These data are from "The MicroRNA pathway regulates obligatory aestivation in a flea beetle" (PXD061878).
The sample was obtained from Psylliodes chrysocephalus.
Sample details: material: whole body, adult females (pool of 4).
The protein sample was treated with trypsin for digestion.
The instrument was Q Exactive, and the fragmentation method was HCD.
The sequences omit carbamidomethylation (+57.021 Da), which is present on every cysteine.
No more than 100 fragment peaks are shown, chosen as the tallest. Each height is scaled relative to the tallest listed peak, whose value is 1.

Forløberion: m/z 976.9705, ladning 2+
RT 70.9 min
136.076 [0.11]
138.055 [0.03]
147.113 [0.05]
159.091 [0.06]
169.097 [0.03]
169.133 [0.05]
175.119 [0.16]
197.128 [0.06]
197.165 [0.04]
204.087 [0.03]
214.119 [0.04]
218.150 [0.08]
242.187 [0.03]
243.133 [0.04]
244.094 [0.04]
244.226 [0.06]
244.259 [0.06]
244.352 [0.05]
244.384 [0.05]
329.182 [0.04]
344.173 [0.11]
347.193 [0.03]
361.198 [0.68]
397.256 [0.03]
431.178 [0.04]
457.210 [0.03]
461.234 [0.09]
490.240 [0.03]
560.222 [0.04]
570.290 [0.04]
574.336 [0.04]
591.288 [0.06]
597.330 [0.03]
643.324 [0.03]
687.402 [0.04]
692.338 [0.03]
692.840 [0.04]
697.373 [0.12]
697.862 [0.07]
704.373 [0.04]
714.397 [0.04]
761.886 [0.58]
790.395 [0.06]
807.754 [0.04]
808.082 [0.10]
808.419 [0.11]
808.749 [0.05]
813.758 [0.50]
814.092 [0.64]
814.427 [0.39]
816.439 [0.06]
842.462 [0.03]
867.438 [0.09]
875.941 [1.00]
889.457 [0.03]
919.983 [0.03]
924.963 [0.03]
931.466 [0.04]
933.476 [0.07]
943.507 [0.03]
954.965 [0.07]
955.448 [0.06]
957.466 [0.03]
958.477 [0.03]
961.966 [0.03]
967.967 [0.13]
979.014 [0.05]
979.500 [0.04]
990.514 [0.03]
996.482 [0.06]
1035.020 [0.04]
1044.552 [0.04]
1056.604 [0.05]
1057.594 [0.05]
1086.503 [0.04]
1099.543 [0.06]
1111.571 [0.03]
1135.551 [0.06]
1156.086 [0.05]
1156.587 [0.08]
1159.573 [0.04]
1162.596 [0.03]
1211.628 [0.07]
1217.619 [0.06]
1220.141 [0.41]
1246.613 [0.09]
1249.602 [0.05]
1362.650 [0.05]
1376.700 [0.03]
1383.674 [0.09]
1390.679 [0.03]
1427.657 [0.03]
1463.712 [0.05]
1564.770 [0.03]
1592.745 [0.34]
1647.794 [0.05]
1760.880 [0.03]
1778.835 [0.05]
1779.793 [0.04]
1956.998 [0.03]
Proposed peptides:
- SDLDEQLREYITEWR, 99%
Modified residues: none | Precursor error: -0.6 ppm | Intensity explained: 43% | Cleavages seen: 10 of 14 | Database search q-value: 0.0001 | From protein: Troponin T (PSYICH_LOCUS3557, A0A9P0CMD6) | Residues whose order the peaks leave open: S1-D2, L3-D4, Q6-R8
Assigned peaks: 136.076 -> imm. Y, 159.091 -> imm. W, 175.119 -> y1, 344.173 -> y2-NH3, 361.198 -> y2, 431.178 -> b4, 490.240 -> y3, 560.222 -> b5, 591.288 -> y4, 697.373 -> y10++, 704.373 -> y5, 761.886 -> y11++, 867.438 -> y6, 875.941 -> y13++, 957.466 -> b8, 958.477 -> b8 isotope, 967.967 -> parent-H2O++, 996.482 -> y7, 1086.503 -> b9, 1135.551 -> y8-NH3, 1362.650 -> b11, 1376.700 -> y10-NH3, 1463.712 -> b12, 1592.745 -> b13, 1778.835 -> b14